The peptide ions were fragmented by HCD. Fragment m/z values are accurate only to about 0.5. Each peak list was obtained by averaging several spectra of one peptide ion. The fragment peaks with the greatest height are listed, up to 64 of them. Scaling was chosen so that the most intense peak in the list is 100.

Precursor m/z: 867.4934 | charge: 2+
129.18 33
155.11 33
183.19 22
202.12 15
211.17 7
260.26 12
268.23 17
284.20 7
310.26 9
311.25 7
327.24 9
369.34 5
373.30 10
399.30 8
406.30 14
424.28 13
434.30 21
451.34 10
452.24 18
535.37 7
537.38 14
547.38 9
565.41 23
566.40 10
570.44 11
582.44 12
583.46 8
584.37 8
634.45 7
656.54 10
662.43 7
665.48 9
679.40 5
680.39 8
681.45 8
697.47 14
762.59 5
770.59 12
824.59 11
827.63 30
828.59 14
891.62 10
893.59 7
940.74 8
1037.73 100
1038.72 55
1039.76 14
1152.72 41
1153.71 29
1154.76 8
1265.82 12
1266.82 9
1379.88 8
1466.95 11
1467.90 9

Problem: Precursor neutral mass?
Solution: Take the m/z, subtract 1.00728, multiply what remains by 2, and you get 1732.972 Da.

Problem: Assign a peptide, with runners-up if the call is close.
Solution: GPISNIDPIGNSPVIIK, 0.99

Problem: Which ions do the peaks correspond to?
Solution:
  260.26 y(2)
  373.30 y(3)
  656.54 y(6)
  770.59 y(7)
  827.63 y(8)
  940.74 y(9)
  1037.73 y(10)
  1152.72 y(11)
  1265.82 y(12)
  1379.88 y(13)
  1466.95 y(14)
  155.11 b(2)
  268.23 b(3)
  582.44 b(6)
  697.47 b(7)
  129.18 y(1)-H2O
  451.34 b(5)-H2O
  452.24 b(5)-NH3
  565.41 b(6)-NH3
  679.40 b(7)-H2O
  680.39 b(7)-NH3
  327.24 a(4)
  566.40 b(6)-NH3 M+1
  828.59 y(8) M+1
  1038.72 y(10) M+1
  1153.71 y(11) M+1
  1266.82 y(12) M+1
  1467.90 y(14) M+1

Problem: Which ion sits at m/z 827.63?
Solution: The ion y(8) gives the peak at m/z 827.63; it corresponds to the last 8 residues (GNSPVIIK), charge 1+.